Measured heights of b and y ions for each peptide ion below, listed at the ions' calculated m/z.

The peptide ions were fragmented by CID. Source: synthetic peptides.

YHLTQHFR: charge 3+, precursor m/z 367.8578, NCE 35
175.119:3 <y1>
230.127:12 <y3(2+)>
294.156:3 <y4(2+)>
301.130:55 <b2>
322.187:24 <y2>
344.680:14 <y5(2+)>
390.693:6 <b6(2+)>
401.222:100 <y6(2+)>
414.214:6 <b3>
459.246:22 <y3>
464.227:2 <b7(2+)>
469.751:54 <y7(2+)>
515.261:4 <b4>
587.305:8 <y4>
643.320:4 <b5>
688.353:4 <y5>

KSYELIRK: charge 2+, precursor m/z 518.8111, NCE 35
216.134:3 <b2>
303.214:4 <y2>
379.198:2 <b3>
411.248:3 <y6(2+)>
416.298:7 <y3>
445.758:34 <b7(2+)>
454.764:100 <y7(2+)>
508.240:3 <b4>
529.382:10 <y4>
621.324:3 <b5>
658.425:8 <y5>
734.408:2 <b6>
821.488:18 <y6>
890.509:9 <b7>
908.520:52 <y7>

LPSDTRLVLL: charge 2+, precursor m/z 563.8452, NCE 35
211.144:6 <b2>
245.186:21 <y2>
298.176:1 <b3>
392.222:2 <b7(2+)>
413.203:5 <b4>
441.756:55 <b8(2+)>
498.298:69 <b9(2+)>
507.303:100 <y9(2+)>
613.440:2 <y5>
670.352:4 <b6>
714.487:11 <y6>
783.436:5 <b7>
829.514:5 <y7>
882.504:47 <b8>
916.546:26 <y8>
995.588:7 <b9>
1013.599:5 <y9>

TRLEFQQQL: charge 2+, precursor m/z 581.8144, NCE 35
258.156:6 <b2>
260.160:6 <y2>
371.240:10 <b3>
388.219:9 <y3>
452.238:16 <b7(2+)>
500.283:20 <b4>
516.278:100 <y4>
647.351:19 <b5>
663.346:11 <y5>
775.410:29 <b6>
792.389:1 <y6>
903.468:21 <b7>
905.473:10 <y7>
1031.527:2 <b8>

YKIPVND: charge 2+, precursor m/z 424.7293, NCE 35
134.045:7 <y1>
248.088:31 <y2>
251.655:2 <b4(2+)>
292.166:89 <b2>
343.198:2 <y6(2+)>
347.156:25 <y3>
358.211:19 <b6(2+)>
405.250:46 <b3>
444.209:67 <y4>
502.302:2 <b4>
557.293:100 <y5>
601.371:39 <b5>
685.388:6 <y6>
715.414:22 <b6>

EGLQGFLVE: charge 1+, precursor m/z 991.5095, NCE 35
428.214:2 <b4>
485.235:3 <b5>
564.303:4 <y5>
632.304:13 <b6>
692.361:6 <y6>
745.388:34 <b7>
805.445:3 <y7>
844.456:100 <b8>
862.467:6 <y8>

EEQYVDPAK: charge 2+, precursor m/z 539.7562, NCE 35
259.092:2 <b2>
315.203:19 <y3>
387.151:2 <b3>
410.714:8 <y7(2+)>
430.230:100 <y4>
529.298:27 <y5>
649.283:4 <b5>
692.361:25 <y6>
764.310:4 <b6>
820.420:7 <y7>

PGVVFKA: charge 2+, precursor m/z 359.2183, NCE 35
155.081:62 <b2>
218.150:21 <y2>
254.150:66 <b3>
282.181:2 <y5(2+)>
310.692:1 <y6(2+)>
314.694:31 <b6(2+)>
353.218:44 <b4>
365.218:21 <y3>
464.287:77 <y4>
500.287:100 <b5>
563.355:53 <y5>
620.377:86 <y6>
628.382:18 <b6>

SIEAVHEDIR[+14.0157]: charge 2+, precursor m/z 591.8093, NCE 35
189.135:4 <y1>
201.123:4 <b2>
302.219:93 <y2>
330.166:4 <b3>
342.177:4 <y5(2+)>
391.711:2 <y6(2+)>
401.203:10 <b4>
417.246:3 <y3>
427.230:7 <y7(2+)>
491.751:16 <y8(2+)>
500.271:3 <b5>
546.288:9 <y4>
548.293:1 <y9(2+)>
637.330:6 <b6>
683.347:40 <y5>
766.373:4 <b7>
782.416:12 <y6>
853.453:9 <y7>
881.400:100 <b8>
982.495:9 <y8>
994.484:3 <b9>

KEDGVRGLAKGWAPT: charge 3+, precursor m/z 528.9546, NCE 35
217.118:27 <y2>
258.145:1 <b2>
288.155:3 <y3>
343.185:1 <b6(2+)>
373.172:5 <b3>
428.238:2 <b8(2+)>
450.751:3 <y9(2+)>
463.756:2 <b9(2+)>
474.235:12 <y4>
556.315:2 <b11(2+)>
578.335:2 <y11(2+)>
606.846:19 <y12(2+)>
649.354:10 <b12(2+)>
659.351:2 <y6>
664.359:26 <y13(2+)>
685.363:100 <b6>
728.881:73 <y14(2+)>
733.399:13 <b14(2+)>
742.384:3 <b7>
900.494:1 <y9>
926.505:3 <b9>
1111.622:3 <b11>

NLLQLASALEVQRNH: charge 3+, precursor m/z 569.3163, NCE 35
228.134:9 <b2>
341.218:9 <b3>
527.275:4 <y9(2+)>
554.279:1 <y4>
562.794:6 <y10(2+)>
582.361:1 <b5>
619.336:17 <y11(2+)>
683.365:56 <y12(2+)>
739.907:100 <y13(2+)>
740.430:84 <b7>
796.449:2 <y14(2+)>

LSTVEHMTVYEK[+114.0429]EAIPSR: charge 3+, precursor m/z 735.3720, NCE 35
262.151:3 <y2>
272.166:1 <y5(2+)>
302.171:1 <b3>
334.174:2 <b6(2+)>
336.687:2 <y6(2+)>
359.204:100 <y3>
399.694:2 <b7(2+)>
401.239:2 <b4>
450.218:2 <b8(2+)>
457.756:11 <y7(2+)>
472.288:37 <y4>
499.752:6 <b9(2+)>
522.278:8 <y8(2+)>
530.282:4 <b5>
543.325:43 <y5>
581.284:3 <b10(2+)>
603.809:22 <y9(2+)>
645.805:7 <b11(2+)>
653.344:10 <y10(2+)>
667.341:29 <b6>
672.367:50 <y6>
703.867:16 <y11(2+)>
766.874:10 <b12(2+)>
769.388:4 <y12(2+)>
798.381:8 <b7>
831.396:14 <b13(2+)>
837.917:19 <y13(2+)>
866.914:17 <b14(2+)>
899.429:16 <b8>
902.438:10 <y14(2+)>
914.505:35 <y7>
923.456:96 <b15(2+)>
951.973:5 <y15(2+)>
971.983:5 <b16(2+)>
998.498:38 <b9>
1002.496:11 <y16(2+)>
1015.499:8 <b17(2+)>
1043.548:7 <y8>
1046.012:6 <y17(2+)>
1161.561:22 <b10>
1206.611:4 <y9>
1290.604:19 <b11>
1305.680:2 <y10>

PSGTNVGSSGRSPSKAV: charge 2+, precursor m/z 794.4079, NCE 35
242.114:5 <b3>
457.204:5 <b5>
501.303:3 <y5>
556.273:16 <b6>
588.335:10 <y6>
613.294:2 <b7>
636.302:5 <b14(2+)>
673.855:14 <y14(2+)>
700.326:100 <b8>
702.365:40 <y15(2+)>
735.868:84 <b16(2+)>
744.436:21 <y7>
745.882:13 <y16(2+)>
801.458:4 <y8>
844.380:32 <b10>
888.490:22 <y9>
975.522:11 <y10>
1000.481:15 <b11>
1032.543:95 <y11>
1087.513:25 <b12>
1131.612:26 <y12>
1271.597:11 <b14>
1346.702:2 <y14>

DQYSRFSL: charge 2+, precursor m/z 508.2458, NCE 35
219.134:9 <y2>
244.093:53 <b2>
366.202:8 <y3>
386.703:2 <y6(2+)>
399.182:2 <b6(2+)>
407.156:14 <b3>
442.698:35 <b7(2+)>
450.732:4 <y7(2+)>
494.188:4 <b4>
522.303:7 <y4>
609.336:37 <y5>
650.289:12 <b5>
772.399:100 <y6>
797.358:17 <b6>
884.390:18 <b7>